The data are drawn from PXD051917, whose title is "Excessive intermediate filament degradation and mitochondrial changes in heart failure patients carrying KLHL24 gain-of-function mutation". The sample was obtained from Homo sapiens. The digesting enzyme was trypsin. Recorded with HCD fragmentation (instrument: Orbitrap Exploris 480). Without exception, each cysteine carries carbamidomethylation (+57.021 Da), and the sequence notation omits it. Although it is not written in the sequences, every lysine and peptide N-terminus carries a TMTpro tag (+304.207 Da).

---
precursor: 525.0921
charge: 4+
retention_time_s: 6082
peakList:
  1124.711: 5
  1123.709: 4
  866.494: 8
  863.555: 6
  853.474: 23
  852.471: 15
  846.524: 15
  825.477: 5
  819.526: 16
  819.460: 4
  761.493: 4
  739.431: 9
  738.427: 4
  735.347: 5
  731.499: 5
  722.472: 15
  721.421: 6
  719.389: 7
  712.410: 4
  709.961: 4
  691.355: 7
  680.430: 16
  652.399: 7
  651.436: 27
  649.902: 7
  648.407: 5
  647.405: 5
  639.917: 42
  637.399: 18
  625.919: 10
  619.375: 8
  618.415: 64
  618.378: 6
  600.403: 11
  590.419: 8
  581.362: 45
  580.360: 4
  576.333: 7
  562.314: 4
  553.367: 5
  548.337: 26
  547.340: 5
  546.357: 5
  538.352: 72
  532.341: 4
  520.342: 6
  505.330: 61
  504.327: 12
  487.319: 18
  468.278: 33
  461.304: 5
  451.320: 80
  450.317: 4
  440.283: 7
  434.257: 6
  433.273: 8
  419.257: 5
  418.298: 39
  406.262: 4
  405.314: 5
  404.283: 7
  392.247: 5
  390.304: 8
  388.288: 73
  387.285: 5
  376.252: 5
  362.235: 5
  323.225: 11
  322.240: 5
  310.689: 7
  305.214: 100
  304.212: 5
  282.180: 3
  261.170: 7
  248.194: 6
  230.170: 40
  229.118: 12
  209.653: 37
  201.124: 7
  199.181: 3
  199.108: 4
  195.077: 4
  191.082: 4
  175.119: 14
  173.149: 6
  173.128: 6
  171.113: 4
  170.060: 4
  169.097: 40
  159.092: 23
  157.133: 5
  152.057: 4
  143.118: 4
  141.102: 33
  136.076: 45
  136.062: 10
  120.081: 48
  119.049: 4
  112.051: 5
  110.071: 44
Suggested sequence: ISLIDKPAISK
Estimated probability: 99%
Modified residues: only the fixed ones
Formula: C78[13C]21H172N16[15N]6O25
Theoretical neutral mass: 2096.3391 Da
Precursor error: +0.1 ppm
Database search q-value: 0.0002
Protein's organism: Homo sapiens
Peak annotations:
261.170  y2-NH3²⁺
282.180  internal PAI
305.214  intact tag
390.304  a1
418.298  b1
451.320  y1
487.319  b2-H2O
505.330  b2
520.342  y2-H2O
538.352  y2
590.419  a3
600.403  b3-H2O
618.415  b3
639.917  b6²⁺
651.436  y3
722.472  y4
731.499  b4
819.526  y5
846.524  b5